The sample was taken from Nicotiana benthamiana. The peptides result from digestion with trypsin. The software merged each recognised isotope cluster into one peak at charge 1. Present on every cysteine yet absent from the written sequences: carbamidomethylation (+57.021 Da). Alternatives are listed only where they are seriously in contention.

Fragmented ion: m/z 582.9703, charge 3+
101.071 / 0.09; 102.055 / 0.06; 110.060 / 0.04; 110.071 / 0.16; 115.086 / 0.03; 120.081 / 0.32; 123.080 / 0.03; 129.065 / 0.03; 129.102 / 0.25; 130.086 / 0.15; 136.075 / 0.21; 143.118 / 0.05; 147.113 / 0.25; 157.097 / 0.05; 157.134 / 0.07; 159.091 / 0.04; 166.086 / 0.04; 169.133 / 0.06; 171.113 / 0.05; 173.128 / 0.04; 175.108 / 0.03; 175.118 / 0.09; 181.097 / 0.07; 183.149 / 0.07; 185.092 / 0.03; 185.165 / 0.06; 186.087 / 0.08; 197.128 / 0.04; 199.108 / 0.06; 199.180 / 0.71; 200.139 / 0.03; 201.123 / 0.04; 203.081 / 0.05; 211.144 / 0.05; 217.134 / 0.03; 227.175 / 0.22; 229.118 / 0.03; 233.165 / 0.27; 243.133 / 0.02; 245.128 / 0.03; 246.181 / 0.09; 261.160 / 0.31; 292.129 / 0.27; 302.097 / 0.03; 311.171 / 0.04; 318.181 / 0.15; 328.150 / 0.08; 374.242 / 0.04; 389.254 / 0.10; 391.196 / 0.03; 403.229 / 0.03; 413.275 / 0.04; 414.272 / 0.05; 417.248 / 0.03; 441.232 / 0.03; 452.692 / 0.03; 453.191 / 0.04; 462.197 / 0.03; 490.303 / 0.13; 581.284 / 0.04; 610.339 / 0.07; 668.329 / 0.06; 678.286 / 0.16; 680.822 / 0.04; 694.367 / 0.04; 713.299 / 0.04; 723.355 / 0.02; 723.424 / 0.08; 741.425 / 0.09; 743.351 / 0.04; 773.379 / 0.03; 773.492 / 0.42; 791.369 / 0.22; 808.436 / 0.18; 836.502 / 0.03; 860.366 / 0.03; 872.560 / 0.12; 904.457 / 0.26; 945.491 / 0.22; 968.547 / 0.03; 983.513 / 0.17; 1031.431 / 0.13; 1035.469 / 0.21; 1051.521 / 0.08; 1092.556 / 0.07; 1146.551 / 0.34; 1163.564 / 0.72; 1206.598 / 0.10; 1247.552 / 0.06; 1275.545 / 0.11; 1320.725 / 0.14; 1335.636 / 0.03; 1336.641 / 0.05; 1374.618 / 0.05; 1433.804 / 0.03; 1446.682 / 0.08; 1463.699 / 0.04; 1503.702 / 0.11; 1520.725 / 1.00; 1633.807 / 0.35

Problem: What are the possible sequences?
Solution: LLGQENFHFGNPFVK
ID confidence: confident
Lower-ranked matches: none in contention

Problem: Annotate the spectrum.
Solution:
y1: 147.113
y2: 246.181
y3(2+): 197.128
y4: 490.303
y7: 808.436
y8: 945.491
y9: 1092.556
y10: 1206.598
y11: 1335.636
y11(2+): 668.329
y12: 1463.699
y13: 1520.725
y14: 1633.807
b2: 227.175
y1-H2O: 129.102
y1-NH3: 130.086
y12-NH3: 1446.682
y12-H2O(2+): 723.355
y13-NH3: 1503.702
b12-H2O: 1336.641
a2: 199.180
Imm-Q: 101.071
Imm-E: 102.055
Imm-H: 110.071
Imm-F: 120.081

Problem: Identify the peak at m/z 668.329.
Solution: The m/z 668.329 peak is y11(2+), meaning the last 11 residues (ENFHFGNPFVK), charge 2+.

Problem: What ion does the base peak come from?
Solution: For m/z 1520.725, the assignment is y13: the last 13 residues (GQENFHFGNPFVK), charge 1+.

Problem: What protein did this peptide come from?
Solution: Uncharacterized protein LOC104239890 (LOC104239890, A0A1U7XLJ9, Nicotiana sylvestris), residues 138 to 152; the same sequence is also encoded elsewhere (other genes: 2).